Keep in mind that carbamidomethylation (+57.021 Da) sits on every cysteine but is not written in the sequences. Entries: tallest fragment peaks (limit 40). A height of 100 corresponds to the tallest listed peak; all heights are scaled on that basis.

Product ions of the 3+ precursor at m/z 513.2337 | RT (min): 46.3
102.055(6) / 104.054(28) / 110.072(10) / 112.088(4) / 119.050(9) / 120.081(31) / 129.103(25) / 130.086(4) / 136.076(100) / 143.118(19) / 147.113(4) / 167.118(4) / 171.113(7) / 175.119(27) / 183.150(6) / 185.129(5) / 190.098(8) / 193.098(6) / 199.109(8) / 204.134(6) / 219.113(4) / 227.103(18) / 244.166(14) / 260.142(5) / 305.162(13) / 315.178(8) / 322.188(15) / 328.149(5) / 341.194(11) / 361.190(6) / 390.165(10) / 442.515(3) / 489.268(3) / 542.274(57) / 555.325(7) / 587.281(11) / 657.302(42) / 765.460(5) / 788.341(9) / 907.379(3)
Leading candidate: KMTPEYMDGYFR (0.99)
Mods: none | Theoretical neutral mass: 1536.6741 Da | Source protein: Glutamyl-tRNA(Gln) amidotransferase subunit C (gatC, A0A0B7GSW9) | Protein positions: 81-92 | Order not shown by the fragments: K1-M2, P4-E5, G9-Y10
Ion assignments:
102.055	immonium E
104.054	immonium M
112.088	immonium R-NH3
120.081	immonium F
136.076	immonium Y
171.113	TP-CO internal
175.119	y1
199.109	TP internal
227.103	PE internal
260.142	b2
305.162	y2-NH3
322.188	y2
328.149	TPE internal
361.190	b3
390.165	PEY internal
542.274	y4
587.281	b5
657.302	y5
788.341	y6

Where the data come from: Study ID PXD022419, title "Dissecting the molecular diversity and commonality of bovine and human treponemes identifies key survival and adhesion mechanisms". Sample conditions: material: cell pellet. Proteins were cut into peptides with trypsin. Spectra from Q Exactive.